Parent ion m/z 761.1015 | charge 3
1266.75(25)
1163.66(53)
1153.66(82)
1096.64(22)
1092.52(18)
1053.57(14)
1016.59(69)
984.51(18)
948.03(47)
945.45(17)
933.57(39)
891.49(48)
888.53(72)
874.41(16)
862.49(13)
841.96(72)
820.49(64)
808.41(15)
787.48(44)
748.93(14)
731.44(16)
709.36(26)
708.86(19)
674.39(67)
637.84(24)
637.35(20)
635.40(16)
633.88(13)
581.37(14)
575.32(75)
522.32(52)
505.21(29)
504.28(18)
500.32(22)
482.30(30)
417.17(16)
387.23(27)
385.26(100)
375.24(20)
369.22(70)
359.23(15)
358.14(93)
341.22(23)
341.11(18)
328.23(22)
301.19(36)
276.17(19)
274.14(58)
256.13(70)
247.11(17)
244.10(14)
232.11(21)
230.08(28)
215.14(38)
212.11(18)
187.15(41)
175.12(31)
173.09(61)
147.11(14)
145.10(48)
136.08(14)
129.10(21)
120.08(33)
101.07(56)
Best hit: TATILVGETEIGYLGQIHPLR - very strong, 99%
Modified residues: none | Molecular formula: C103H169N27O31 | Monoisotopic mass: 2280.2478 Da | Precursor mass error: +15.3 ppm | Cleavages seen: 15 of 20 | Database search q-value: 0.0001 | Protein: Phenylalanine--tRNA ligase beta subunit (pheT, A0AAW9K3W0) | Residues: 659-679 | Observed mass: 2280.283 Da | Order not fixed by the main ion series: T1-A2, G7-E8, T9-E10, G15-Q16, P19-L20
Peak assignments: 175.12 -> y1 +R, 385.26 -> y3 +PL, 522.32 -> y4 +H, 635.40 -> y5 +I, 820.49 -> y7 +GQ, 933.57 -> y8 +L, 1096.64 -> y9 +Y, 1153.66 -> y10 +G, 1266.75 -> y11 +I, 633.88 -> y11++, 748.93 -> y13++ +TE, 841.96 -> y15++ +GE, 891.49 -> y16++ +V, 948.03 -> y17++ +L, 173.09 -> b2 +TA, 274.14 -> b3 +T, 387.23 -> b4 +I, 500.32 -> b5 +L, 256.13 -> b3-H2O, 369.22 -> b4-H2O, 482.30 -> b5-H2O, 581.37 -> b6-H2O, 145.10 -> a2, 359.23 -> a4, 187.15 -> int. TI-CO, 215.14 -> int. TI, 328.23 -> int. TIL, 417.17 -> int. GETE, 101.07 -> immonium Q, 136.08 -> immonium Y
Probable second peptide in the scan: NDQFQTLVAEVTR, 2+, precursor 760.90. Ions: 230.08 -> b2, 276.17 -> y2, 358.14 -> b3, 375.24 -> y3, 505.21 -> b4, 575.32 -> y5, 674.39 -> y6, 787.48 -> y7, 888.53 -> y8, 1016.59 -> y9, 1163.66 -> y10

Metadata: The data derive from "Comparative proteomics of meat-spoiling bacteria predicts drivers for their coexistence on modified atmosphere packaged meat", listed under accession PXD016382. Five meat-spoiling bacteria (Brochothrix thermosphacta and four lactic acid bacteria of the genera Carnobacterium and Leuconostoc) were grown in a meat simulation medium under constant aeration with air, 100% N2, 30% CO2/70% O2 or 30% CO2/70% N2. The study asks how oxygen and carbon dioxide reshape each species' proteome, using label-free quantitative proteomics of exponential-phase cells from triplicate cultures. Proteins were cut into peptides with trypsin. Instrument and fragmentation method: Q Exactive HF-X, HCD.